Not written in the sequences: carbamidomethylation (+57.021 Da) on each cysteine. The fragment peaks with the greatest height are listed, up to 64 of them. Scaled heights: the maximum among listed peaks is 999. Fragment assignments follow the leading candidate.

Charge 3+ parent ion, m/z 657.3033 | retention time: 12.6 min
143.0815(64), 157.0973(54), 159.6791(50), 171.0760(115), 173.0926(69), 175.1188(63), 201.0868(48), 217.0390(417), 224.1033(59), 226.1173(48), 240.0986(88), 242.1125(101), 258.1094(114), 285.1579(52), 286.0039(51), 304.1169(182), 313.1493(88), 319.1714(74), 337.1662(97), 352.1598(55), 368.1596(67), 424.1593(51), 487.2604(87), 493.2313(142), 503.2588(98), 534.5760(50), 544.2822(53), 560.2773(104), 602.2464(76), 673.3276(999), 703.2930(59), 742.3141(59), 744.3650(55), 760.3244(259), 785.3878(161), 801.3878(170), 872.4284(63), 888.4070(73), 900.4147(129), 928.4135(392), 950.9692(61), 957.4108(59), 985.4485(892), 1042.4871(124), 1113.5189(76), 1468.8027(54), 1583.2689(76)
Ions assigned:
175.1188	y1
319.1714	y3
503.2588	y5
560.2773	y6
673.3276	y7
337.1662	y7++
744.3650	y8
801.3878	y9
888.4070	y10
493.2313	y11++
1042.4871	y12
1113.5189	y13
602.2464	b6
703.2930	b7
352.1598	b7++
760.3244	b8
928.4135	b10
985.4485	b11
742.3141	b8-H2O
900.4147	a10
143.0815	int. P[Oxidation]G-CO
171.0760	int. P[Oxidation]G
224.1033	int. GPS-H2O
226.1173	int. GPA
242.1125	int. GPS
313.1493	int. AGPS
Match: SGDRGETGPAGPSGAP[Oxidation]GP[Oxidation]AGSR [likely]

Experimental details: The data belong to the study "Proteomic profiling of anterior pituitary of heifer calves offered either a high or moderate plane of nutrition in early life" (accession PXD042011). The analysed material came from Bos taurus. Sample details: material: anterior pituitary; treatment: high plane of nutrition; time: 21 weeks of age. The proteins underwent trypsin digestion. Instrument used: Q Exactive HF. Fragmentation used: HCD.